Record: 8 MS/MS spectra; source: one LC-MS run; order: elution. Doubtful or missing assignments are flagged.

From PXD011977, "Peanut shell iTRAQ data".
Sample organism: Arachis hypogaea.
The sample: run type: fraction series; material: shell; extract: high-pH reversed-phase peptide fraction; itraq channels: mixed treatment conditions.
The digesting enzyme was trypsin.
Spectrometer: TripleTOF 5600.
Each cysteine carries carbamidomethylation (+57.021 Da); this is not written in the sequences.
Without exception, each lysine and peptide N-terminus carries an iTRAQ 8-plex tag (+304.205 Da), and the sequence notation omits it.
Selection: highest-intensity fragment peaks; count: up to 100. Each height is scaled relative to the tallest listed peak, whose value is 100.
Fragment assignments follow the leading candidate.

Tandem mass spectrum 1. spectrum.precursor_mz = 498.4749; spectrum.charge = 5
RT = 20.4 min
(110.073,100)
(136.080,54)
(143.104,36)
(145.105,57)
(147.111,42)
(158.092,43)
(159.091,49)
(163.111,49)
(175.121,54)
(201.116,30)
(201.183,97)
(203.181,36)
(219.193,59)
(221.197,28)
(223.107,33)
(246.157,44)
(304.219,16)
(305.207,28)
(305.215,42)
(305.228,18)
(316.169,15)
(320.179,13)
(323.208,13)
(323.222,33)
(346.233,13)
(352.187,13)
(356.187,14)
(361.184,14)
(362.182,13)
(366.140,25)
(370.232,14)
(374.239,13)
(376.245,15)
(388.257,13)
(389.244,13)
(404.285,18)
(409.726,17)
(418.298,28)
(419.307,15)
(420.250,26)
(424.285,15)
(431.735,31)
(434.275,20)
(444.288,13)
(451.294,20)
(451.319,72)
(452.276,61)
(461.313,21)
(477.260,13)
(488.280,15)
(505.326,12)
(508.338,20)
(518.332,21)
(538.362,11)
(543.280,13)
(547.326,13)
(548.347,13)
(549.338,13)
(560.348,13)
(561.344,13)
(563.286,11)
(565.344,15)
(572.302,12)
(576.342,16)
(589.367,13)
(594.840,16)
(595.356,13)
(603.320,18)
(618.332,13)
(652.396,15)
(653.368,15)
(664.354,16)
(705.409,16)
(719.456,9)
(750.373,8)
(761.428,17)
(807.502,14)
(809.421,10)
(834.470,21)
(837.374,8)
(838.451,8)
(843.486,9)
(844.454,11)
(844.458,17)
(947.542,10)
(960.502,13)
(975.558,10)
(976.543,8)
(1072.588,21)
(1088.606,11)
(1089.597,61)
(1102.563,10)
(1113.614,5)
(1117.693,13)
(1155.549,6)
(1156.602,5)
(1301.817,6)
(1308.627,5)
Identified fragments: {"cleaved tag": 305.215, "b5++": 431.735, "y1": 451.319, "b1": 461.313, "b6++": 488.280, "a2": 548.347, "b2": 576.342, "b8++": 594.840, "y3": 652.396, "y4-H2O": 705.409, "b4": 761.428, "y5": 838.451, "b5-H2O": 844.458, "b6": 975.558, "b7-NH3": 1072.588, "b7": 1089.597}
Call: RN[+0.9840]GQTLNVLVSYDANSK, 95%

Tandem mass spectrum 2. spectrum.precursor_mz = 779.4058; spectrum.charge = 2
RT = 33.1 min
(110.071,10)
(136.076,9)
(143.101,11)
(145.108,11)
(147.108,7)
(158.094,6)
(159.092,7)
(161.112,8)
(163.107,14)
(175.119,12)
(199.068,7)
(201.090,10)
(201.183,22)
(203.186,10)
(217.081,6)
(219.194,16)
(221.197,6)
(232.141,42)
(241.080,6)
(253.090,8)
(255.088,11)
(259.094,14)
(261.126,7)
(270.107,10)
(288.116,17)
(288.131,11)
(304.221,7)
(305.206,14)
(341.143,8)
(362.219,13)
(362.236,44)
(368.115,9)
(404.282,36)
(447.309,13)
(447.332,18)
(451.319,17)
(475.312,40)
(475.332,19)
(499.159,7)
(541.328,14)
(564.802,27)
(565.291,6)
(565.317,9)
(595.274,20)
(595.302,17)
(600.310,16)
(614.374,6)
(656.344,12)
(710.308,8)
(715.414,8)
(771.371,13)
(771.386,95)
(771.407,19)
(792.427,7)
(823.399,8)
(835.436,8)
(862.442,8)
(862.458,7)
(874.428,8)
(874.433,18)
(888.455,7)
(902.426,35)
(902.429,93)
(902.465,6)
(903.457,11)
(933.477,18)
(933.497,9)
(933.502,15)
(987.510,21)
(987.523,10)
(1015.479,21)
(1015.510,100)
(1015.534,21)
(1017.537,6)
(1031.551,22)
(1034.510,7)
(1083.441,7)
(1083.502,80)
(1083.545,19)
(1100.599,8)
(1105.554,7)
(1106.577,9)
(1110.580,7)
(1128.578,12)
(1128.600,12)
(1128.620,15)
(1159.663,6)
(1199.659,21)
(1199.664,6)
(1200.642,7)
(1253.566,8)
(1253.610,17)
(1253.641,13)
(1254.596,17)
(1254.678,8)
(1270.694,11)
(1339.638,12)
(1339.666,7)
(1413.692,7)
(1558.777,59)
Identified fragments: {"Y immonium": 136.076, "y1-NH3": 158.094, "y1": 175.119, "y2": 232.141, "b1": 362.236, "a2": 447.332, "b2": 475.312, "y5": 595.274, "y6": 710.308, "y7": 823.399, "y9": 1083.502}
Call: GIPYLN[+0.9840]TFDGR, 98%

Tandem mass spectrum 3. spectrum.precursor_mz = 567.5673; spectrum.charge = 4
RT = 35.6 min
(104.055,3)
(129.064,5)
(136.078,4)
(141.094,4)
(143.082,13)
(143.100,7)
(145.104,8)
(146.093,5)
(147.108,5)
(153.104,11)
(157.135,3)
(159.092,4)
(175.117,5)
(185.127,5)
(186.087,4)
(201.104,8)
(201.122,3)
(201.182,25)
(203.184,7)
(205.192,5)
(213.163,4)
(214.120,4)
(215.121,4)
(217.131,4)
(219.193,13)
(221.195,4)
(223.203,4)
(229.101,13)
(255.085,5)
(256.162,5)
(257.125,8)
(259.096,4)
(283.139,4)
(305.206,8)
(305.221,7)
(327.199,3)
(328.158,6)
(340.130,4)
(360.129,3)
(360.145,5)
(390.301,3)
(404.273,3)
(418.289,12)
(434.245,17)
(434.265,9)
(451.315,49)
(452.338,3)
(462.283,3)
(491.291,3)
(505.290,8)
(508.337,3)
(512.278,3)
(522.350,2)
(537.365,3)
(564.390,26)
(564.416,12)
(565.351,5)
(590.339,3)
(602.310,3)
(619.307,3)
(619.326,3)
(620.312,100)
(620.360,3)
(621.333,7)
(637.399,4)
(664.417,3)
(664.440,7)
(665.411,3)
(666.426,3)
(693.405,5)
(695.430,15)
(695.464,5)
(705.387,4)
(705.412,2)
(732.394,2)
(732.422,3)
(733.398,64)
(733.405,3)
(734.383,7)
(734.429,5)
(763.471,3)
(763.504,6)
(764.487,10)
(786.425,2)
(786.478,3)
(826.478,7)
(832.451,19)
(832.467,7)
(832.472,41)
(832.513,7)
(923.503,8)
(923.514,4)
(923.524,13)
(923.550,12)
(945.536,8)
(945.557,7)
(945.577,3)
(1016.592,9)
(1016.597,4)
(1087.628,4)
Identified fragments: {"M immonium": 104.055, "internal-AAA": 214.120, "internal-AGQ": 257.125, "internal-GQP": 283.139, "internal-IAAA": 327.199, "y1": 451.315, "b2": 505.290, "y8++": 590.339, "b3-H2O": 602.310, "b3": 620.312, "y3": 695.430, "b4": 733.405, "y4": 826.478, "b5": 832.472, "y5": 923.524, "b6": 945.557, "b7": 1016.592, "b8": 1087.628}
Call: EADIVIAAAGQPMMIK as its M+1 isotope, 98%

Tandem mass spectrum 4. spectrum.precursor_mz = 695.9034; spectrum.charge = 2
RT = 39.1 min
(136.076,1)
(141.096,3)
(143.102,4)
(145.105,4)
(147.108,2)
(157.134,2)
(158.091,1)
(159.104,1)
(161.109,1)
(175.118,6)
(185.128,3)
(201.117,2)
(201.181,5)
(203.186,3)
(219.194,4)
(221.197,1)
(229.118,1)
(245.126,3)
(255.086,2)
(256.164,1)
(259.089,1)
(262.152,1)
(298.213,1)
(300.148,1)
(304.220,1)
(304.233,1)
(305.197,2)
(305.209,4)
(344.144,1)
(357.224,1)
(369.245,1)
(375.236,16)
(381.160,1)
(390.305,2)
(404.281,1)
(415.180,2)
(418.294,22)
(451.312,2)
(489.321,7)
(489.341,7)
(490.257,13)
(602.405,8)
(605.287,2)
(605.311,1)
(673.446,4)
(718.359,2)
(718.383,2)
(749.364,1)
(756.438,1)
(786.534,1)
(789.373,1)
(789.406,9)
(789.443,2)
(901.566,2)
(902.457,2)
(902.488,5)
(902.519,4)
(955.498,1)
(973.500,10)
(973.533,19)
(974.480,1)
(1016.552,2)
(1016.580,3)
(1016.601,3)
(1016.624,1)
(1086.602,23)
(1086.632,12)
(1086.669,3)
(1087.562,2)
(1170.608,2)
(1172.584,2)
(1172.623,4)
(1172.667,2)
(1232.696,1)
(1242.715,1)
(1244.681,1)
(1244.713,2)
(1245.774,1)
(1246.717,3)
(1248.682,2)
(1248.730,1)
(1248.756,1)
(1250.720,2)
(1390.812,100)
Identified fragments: {"y1-NH3": 158.091, "y1": 175.118, "y2-NH3": 245.126, "internal-AIA": 256.164, "y2": 262.152, "internal-IAI": 298.213, "internal-IN[+0.9840]D": 344.144, "y3-H2O": 357.224, "y3": 375.236, "a1": 390.305, "internal-AIN[+0.9840]D": 415.180, "b1": 418.294, "b2": 489.341, "y4": 490.257, "y5": 605.287, "b4": 673.446, "y6": 718.383, "b5": 786.534, "y7": 789.406, "b6": 901.566, "y8": 902.488, "y9": 973.533, "b7": 1016.601, "p": 1390.812}
Call: LAIAIN[+0.9840]DLSR, 99%
Protein match: Uncharacterized protein (Ahy_B03g064011, A0A444ZYG1)
Residues: 219-228

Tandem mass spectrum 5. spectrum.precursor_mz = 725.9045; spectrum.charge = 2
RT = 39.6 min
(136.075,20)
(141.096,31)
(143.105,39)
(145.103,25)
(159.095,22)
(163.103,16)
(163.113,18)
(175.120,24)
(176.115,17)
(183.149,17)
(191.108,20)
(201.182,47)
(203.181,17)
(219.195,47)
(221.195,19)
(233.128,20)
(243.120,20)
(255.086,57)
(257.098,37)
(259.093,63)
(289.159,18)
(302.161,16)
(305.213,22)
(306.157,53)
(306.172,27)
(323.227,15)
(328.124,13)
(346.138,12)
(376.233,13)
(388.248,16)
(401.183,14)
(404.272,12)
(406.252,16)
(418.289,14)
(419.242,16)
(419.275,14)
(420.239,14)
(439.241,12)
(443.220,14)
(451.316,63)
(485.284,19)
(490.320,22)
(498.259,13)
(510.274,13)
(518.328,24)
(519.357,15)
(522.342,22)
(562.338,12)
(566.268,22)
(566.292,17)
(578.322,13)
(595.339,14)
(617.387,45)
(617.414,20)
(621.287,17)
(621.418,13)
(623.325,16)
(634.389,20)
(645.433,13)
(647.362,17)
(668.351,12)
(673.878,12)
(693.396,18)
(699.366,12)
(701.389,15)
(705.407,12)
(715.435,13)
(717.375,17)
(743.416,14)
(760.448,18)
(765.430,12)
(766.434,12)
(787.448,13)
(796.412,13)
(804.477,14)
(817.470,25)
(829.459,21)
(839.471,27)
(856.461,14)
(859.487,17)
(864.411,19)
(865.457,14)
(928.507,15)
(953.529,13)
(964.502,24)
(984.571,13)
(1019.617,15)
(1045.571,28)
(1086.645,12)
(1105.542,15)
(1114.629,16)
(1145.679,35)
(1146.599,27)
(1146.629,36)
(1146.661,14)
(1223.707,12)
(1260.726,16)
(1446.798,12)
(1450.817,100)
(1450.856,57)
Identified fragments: {"y1": 175.120, "cleaved tag": 305.213, "y2": 306.157, "b1": 406.252, "y5": 647.362, "b4": 705.407, "b5": 804.477, "y7": 817.470, "y9": 1045.571, "b8": 1145.679, "p": 1450.817}
Call: TLDAVLLN[+0.9840]MR, 55%

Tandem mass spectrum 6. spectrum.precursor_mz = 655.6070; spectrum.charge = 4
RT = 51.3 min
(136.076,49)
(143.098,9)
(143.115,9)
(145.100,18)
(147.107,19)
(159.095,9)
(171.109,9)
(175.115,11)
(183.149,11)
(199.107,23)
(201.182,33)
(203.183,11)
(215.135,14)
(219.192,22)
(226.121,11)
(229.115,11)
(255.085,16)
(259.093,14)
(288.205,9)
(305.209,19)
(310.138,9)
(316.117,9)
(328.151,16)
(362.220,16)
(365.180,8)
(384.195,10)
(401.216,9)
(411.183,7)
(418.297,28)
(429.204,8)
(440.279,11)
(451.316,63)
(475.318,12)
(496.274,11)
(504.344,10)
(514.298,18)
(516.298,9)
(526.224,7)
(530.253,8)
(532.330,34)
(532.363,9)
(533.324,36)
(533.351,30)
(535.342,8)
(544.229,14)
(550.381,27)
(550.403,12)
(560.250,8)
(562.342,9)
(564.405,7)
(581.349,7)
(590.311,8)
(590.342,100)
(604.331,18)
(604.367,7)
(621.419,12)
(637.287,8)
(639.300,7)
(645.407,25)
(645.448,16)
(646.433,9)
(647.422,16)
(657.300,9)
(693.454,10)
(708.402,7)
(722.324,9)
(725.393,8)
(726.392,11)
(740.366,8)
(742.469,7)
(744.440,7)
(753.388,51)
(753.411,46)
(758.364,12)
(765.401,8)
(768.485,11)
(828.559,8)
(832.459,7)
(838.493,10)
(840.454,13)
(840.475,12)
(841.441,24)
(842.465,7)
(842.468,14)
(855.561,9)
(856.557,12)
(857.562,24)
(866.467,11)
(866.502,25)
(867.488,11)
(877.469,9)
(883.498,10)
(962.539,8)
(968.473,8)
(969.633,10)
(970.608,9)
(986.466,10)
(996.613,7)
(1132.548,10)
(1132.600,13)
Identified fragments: {"Y immonium": 136.076, "cleaved tag": 305.209, "internal-PTE-H2O": 310.138, "internal-PTE": 328.151, "y1": 451.316, "b2": 475.318, "y2-NH3": 533.351, "y2": 550.381, "a3": 562.342, "b3": 590.342, "y3": 621.419, "b4": 753.411, "y4": 768.485, "a5": 838.493, "b5": 866.502, "y13++": 877.469, "y6": 996.613}
Call: GLDYIPTETDLTIDFAVK, 99%

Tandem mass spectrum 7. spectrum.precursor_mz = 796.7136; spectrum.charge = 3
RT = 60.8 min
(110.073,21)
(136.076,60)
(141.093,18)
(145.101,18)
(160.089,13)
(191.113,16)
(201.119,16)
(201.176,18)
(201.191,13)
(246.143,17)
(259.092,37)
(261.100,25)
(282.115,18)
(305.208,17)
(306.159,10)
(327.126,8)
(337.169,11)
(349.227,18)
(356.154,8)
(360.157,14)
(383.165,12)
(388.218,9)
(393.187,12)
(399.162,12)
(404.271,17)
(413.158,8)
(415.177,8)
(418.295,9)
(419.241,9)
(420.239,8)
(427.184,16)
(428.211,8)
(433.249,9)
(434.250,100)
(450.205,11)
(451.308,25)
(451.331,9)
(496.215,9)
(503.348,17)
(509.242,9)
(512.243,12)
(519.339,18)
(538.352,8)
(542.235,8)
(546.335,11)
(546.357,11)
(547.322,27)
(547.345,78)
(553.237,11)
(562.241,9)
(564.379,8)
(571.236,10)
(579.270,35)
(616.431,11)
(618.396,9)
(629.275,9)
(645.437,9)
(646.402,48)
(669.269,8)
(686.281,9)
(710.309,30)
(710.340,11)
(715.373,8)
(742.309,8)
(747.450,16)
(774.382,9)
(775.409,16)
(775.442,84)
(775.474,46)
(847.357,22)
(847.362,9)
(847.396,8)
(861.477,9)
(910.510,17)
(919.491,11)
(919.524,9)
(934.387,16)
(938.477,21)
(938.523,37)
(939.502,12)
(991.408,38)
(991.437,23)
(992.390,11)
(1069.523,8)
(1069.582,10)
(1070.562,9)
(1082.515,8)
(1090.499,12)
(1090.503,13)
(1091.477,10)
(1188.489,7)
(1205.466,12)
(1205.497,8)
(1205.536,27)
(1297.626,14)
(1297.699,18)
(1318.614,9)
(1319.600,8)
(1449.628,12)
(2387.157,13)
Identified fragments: {"H immonium": 110.073, "Y immonium": 136.076, "y2": 306.159, "internal-MLD": 360.157, "y3": 393.187, "internal-GSHM": 413.158, "y6-H2O++": 415.177, "b1": 434.250, "y8++": 496.215, "a2": 519.339, "b2": 547.345, "y4-NH3": 562.241, "y4": 579.270, "b3": 646.402, "y5": 710.309, "a4": 747.450, "b4": 775.442, "y6": 847.362, "y7": 934.387, "b5": 938.523, "y8": 991.437, "y9": 1090.499, "y10-NH3": 1188.489, "y10": 1205.536, "y11": 1318.614, "y12": 1449.628, "p": 2387.157}
Call: EIVEYMLDVGSHMWSMR as its M+1 isotope, 99%

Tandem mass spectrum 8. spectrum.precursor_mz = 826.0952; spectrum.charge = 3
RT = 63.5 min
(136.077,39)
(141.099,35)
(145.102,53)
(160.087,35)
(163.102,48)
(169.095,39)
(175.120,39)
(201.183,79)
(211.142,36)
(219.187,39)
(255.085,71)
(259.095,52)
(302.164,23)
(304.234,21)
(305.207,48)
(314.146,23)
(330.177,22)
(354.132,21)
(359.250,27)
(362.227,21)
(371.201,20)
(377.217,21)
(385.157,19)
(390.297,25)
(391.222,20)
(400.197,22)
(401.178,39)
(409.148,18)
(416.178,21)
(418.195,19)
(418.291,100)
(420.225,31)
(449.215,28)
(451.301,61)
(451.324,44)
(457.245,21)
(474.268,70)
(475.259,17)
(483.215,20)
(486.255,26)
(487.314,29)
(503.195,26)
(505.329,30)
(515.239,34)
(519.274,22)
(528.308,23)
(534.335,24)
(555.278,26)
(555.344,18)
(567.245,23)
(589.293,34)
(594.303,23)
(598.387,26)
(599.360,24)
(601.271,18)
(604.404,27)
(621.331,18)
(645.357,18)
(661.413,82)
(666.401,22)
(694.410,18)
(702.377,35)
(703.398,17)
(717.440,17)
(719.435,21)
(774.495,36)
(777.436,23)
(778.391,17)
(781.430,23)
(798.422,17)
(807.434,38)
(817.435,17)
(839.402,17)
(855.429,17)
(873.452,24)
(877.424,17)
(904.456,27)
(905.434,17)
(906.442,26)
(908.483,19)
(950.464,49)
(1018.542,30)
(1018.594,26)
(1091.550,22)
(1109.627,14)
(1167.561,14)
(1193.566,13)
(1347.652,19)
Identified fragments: {"y1": 175.120, "a1": 390.297, "y7-H2O++": 400.197, "b1": 418.291, "y4-NH3": 457.245, "y4": 474.268, "b2-H2O": 487.314, "b2": 505.329, "y5": 589.293, "b3": 604.404, "b4": 661.413, "y6": 702.377, "b5": 774.495, "y14-H2O++": 778.391}
Call: ISVGIEDVNDLISDLDN[+0.9840]ALR, 70%